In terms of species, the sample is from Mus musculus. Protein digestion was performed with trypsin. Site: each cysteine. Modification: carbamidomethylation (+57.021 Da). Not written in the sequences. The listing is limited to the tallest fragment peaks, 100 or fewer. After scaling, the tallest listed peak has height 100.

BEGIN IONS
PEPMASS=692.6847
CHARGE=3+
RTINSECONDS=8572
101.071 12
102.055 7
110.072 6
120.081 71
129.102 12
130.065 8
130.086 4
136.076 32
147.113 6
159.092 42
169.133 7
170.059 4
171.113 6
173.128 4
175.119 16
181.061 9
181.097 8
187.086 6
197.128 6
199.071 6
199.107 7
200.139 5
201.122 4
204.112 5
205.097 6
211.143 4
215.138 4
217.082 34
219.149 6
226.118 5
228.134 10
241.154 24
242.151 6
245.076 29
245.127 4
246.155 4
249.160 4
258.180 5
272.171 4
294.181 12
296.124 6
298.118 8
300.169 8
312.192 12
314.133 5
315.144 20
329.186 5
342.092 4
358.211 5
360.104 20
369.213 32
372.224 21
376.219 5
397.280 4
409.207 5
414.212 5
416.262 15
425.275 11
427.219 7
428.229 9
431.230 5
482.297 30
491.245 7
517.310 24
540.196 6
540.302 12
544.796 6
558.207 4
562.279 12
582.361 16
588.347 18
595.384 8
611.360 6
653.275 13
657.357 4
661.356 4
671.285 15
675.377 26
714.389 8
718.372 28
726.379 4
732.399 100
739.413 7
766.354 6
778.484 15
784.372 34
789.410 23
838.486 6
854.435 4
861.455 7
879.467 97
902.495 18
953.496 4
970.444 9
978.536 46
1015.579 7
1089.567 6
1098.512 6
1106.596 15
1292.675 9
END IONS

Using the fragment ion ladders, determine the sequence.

The neutral mass of the precursor (m/z 692.6847, 3+) is 2075.032 Da.

y series (read from the C-terminus; start 19.018, water plus a proton):
y1 175.119: +156.101 = R
y2 246.155: +71.036 = A
y4 416.262: +170.107 = maybe A + V, or G + L/I; order not shown
y5 517.310: +101.048 = T
y6 588.347: +71.037 = A
y7 675.377: +87.030 = S
y8 732.399: +57.022 = G
y9 879.467: +147.068 = F
y10 978.536: +99.069 = V
y11 1106.596: +128.060 = Q
y12 1292.675: +186.079 = W
Delta mass, final y ion to intact peptide (MH+): 783.36 = residues left unassigned

The b ladder begins at 1.007 (a proton) and is read from the N-terminus:
b2 245.076: +244.069 = maybe D + E, or M(+15.99) + P; order not shown
b3 360.104: +115.028 = D
b5 558.207: +198.103 = maybe P + T; order not shown
b6 671.285: +113.078 = L/I
b7 784.372: +113.087 = L/I
b8 970.444: +186.072 = W
b9 1098.512: +128.068 = Q

So far the sequence reads (244.069 Da)D(198.103 Da)LLWQVFGSAT(170.107 Da)AR, with masses in place of the unread parts. Mass does not tell L from I, so L stands for either.

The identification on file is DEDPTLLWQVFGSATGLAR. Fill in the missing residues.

244.069 Da is DE, whose residues add up to 244.070.
198.103 Da is PT, whose residues add up to 198.100.
170.107 Da is GL, whose residues add up to 170.106.
Its calculated mass is 2075.032 Da, and the precursor gives 2075.032.

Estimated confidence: 99%
Peak assignments:
| m/z | ion |
|---|---|
| 732.399 | y8 |
| 879.467 | y9 |
| 120.081 | immonium F |
| 978.536 | y10 |
| 159.092 | immonium W |
| 217.082 | a2 |
| 784.372 | b7 |
| 245.076 | b2 |
| 675.377 | y7 |
| 517.310 | y5 |
| 315.144 | int. WQ |
| 360.104 | b3 |
| 588.347 | y6 |
| 175.119 | y1 |
| 671.285 | b6 |
| 416.262 | y4 |
| 1106.596 | y11 |
| 653.275 | b6-H2O |
| 312.192 | int. PTL |
| 101.071 | immonium Q |
| 294.181 | int. PTL-H2O |
| 425.275 | int. PTLL |
| 228.134 | int. QV |
| 1292.675 | y12 |
| 970.444 | b8 |
| 428.229 | int. LWQ |
| 181.097 | int. PT-H2O |
| 714.389 | y8-H2O |
| 300.169 | int. LW |
| 199.107 | int. PT |
| 861.455 | y9-H2O |
| 102.055 | immonium E |
| 739.413 | int. PTLLWQ |
| 427.219 | int. DPTL |
| 544.796 | y11-H2O++ |
| 205.097 | int. FG |
| 296.124 | int. DPT-H2O |
| 197.128 | int. TL-H2O |
| 1098.512 | b9 |
| 766.354 | b7-H2O |
| 1089.567 | y11-NH3 |
| 171.113 | int. GL |
| 540.196 | b5-H2O |
| 242.151 | int. GLA |
| 329.186 | y7-H2O++ |
| 200.139 | int. QV-CO |
| 414.212 | int. WQV |
| 314.133 | int. DPT |
| 431.230 | y9-H2O++ |
| 246.155 | y2 |
| 342.092 | b3-H2O |
| 215.138 | int. TL |
| 558.207 | b5 |